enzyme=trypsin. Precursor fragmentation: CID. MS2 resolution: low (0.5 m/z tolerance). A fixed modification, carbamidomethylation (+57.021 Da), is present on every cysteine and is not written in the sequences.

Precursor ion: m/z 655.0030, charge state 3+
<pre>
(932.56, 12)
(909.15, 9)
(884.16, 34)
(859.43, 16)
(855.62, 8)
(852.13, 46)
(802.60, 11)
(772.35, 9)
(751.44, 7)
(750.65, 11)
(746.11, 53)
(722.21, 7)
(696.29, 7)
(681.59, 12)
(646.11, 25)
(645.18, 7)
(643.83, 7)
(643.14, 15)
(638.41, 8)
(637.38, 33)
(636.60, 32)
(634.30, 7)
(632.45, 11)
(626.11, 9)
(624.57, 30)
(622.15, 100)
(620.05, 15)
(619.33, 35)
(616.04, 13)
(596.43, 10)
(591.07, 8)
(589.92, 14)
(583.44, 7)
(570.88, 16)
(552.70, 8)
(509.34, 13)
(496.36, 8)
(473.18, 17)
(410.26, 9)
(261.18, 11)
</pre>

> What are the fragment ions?
261.18 -> y2 +NK; 473.18 -> y4 +PD; 772.35 -> y7 +GLE; 859.43 -> y8 +S; 722.21 -> y13++; 855.62 -> y15++ +HE; 570.88 -> y15+++; 884.16 -> y16++ +G; 589.92 -> y16+++; 932.56 -> y17++ +P; 622.15 -> y17+++; 496.36 -> b9++; 552.70 -> b10++ +I; 596.43 -> b11++ +S; 624.57 -> b12++ +G; 681.59 -> b13++ +L; 746.11 -> b14++ +E; 852.13 -> b16++ +PD; 909.15 -> b17++ +N; 616.04 -> b12-H2O++ or y17-H2O+++

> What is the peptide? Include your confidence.
VPGHEDRVTISGLEPDNK
Conf.: 0.99

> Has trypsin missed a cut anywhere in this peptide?
Cleavage did not occur after R7; the total is 1.

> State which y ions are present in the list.
y2, y4, y7, y8, y13, y15, y16 and y17.

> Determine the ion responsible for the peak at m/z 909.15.
That's b17++ at m/z 909.15, in other words the first 17 residues (VPGHEDRVTISGLEPDN), charge 2+.

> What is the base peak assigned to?
The peak at m/z 622.15 is the ion y17+++, which here means the last 17 residues (PGHEDRVTISGLEPDNK), charge 3+.